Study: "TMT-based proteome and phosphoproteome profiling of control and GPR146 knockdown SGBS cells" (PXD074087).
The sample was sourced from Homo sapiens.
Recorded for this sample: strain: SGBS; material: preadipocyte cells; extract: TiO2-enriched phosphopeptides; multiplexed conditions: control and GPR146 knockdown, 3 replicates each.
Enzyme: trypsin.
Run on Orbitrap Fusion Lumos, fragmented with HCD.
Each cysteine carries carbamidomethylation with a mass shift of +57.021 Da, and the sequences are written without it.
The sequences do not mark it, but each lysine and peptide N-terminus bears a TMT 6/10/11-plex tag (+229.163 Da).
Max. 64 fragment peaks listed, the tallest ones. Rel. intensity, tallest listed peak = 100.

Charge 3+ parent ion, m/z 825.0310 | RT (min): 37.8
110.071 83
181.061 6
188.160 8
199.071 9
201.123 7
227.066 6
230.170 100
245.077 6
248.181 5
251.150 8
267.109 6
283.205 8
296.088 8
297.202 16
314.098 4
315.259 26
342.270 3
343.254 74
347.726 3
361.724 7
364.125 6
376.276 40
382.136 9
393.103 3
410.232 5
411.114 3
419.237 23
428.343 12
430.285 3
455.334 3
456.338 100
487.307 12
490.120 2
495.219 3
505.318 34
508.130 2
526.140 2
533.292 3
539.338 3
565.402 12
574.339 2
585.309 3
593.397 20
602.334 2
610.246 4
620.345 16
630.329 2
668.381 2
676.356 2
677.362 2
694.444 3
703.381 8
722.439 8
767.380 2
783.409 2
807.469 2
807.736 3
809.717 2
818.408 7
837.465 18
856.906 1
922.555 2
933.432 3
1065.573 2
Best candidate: LLHEDLDES(ph)DDDM(ox)DEK (0.99)
Modified residues: phosphorylation on S9 and oxidation on M13
Precursor error: +2.2 ppm
Explained intensity: 86%
Cleavages seen: 10 of 15
Protein's organism: Homo sapiens
Neutral mass: 2472.071 Da
Order taken from the database: L6-D7, E8-D12
Ions assigned:
110.071 83 immonium H
181.061 6 ?
188.160 8 ?
199.071 9 ?
201.123 7 ?
227.066 6 internal ED-H2O
230.170 100 cleaved tag
245.077 6 internal ED
248.181 5 ?
251.150 8 internal LH
267.109 6 internal HE
283.205 8 ?
296.088 8 ?
297.202 16 b3²⁺
314.098 4 ?
315.259 26 a1
342.270 3 ?
343.254 74 b1
347.726 3 ?
361.724 7 b4²⁺
364.125 6 internal HED-H2O
376.276 40 y1
382.136 9 internal HED
393.103 3 ?
410.232 5 b5-H2O²⁺
411.114 3 ?
419.237 23 b5²⁺
428.343 12 a2
430.285 3 ?
455.334 3 ?
456.338 100 b2
487.307 12 y2-H2O
490.120 2 ?
495.219 3 internal LHED
505.318 34 y2
508.130 2 ?
526.140 2 ?
533.292 3 b7²⁺
539.338 3 ?
565.402 12 a3
574.339 2 ?
585.309 3 ?
593.397 20 b3
602.334 2 y3-H2O
610.246 4 ?
620.345 16 y3
630.329 2 ?
668.381 2 ?
676.356 2 ?
677.362 2 ?
694.444 3 a4
703.381 8 y4-CH4SO
722.439 8 b4
767.380 2 y4
783.409 2 ?
807.469 2 ?
807.736 3 ?
809.717 2 ?
818.408 7 y5-CH4SO
837.465 18 b5
856.906 1 ?
922.555 2 ?
933.432 3 y6-CH4SO
1065.573 2 b7